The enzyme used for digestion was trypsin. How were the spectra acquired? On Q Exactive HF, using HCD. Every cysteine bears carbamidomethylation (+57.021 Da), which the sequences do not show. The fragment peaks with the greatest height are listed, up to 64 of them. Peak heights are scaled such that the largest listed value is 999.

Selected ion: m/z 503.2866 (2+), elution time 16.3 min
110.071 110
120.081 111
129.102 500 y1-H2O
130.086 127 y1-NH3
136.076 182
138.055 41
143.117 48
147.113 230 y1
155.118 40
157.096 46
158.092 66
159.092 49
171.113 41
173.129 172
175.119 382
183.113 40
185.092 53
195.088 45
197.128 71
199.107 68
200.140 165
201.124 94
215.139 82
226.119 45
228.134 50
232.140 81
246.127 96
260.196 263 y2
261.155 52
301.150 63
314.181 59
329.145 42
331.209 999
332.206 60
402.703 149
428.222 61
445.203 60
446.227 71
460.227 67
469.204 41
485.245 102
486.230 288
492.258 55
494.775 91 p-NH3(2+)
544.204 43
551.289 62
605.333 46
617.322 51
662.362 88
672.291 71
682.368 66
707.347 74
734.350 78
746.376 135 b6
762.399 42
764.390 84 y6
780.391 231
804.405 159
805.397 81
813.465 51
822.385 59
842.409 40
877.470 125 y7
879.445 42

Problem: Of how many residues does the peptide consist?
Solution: Length: 8 residues.

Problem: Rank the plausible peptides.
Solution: KLEM[Oxidation]LDLK
Confidence: very strong, 98%

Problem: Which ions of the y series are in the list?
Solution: y1, y2, y6 and y7.